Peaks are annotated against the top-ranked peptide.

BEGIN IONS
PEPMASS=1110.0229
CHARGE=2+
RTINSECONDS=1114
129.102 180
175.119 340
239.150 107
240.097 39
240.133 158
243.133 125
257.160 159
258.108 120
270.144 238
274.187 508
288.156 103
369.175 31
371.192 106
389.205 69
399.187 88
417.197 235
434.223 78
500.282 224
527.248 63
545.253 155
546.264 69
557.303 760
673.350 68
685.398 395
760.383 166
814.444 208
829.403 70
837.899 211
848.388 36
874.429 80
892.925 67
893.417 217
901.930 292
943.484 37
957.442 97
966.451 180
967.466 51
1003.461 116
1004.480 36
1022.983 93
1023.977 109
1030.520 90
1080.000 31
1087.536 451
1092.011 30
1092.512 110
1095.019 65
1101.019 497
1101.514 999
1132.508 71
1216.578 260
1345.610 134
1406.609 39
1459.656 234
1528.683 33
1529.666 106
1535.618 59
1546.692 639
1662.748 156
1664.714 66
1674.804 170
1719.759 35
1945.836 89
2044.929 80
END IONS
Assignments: y1 +R = 175.119; y2 +V = 274.187; y4 +PE = 500.282; y5 +G = 557.303; y6 +K = 685.398; y7 +E = 814.444; y8 +E = 943.484; y9 +S = 1030.520; y10 +G = 1087.536; y11 +E = 1216.578; y12 +E = 1345.610; y13 +N = 1459.656; y14 +S = 1546.692; y15 +K = 1674.804; y15²⁺ = 837.899; y16²⁺ +Q = 901.930; y17²⁺ +E = 966.451; b3 +SSI = 288.156; b4 +E = 417.197; b5 +Q = 545.253; b6 +K = 673.350; b7 +S = 760.383; b8 +N = 874.429; b9 +E = 1003.461; b10 +E = 1132.508; b15 = 1662.748; b16 +G = 1719.759; b18 +PE = 1945.836; b19 +V = 2044.929; y2-NH3 = 257.160; y14-H2O = 1528.683; y14-NH3 = 1529.666; y16-H2O²⁺ = 892.925; y16-NH3²⁺ = 893.417; y17-H2O²⁺ = 957.442; b3-H2O = 270.144; b4-H2O = 399.187; b5-H2O = 527.248; a4 = 389.205; precursor-H2O²⁺ = 1101.019; precursor-NH3²⁺ = 1101.514; EQ-H2O internal = 240.097; IE internal = 243.133; EQ internal = 258.108; IEQ internal = 371.192
Proposed peptide: SSIEQKSNEEGSEEKGPEVR
Conf.: 99%
Formula: C89H147N27O39
Theoretical neutral mass: 2218.0349 Da
Share of listed intensity explained: 87%
Protein: 14-3-3 protein sigma (SFN, P31947)
Protein positions: 63-82
Organism: Homo sapiens
Order not fixed by the main ion series: S1-I3, P17-E18

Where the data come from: The sample derives from Homo sapiens. Experimental condition: material: cell lysate; method: SILAC, Q Exactive; silac pair: MCF-10A vs MCF-7. Fragmentation by HCD.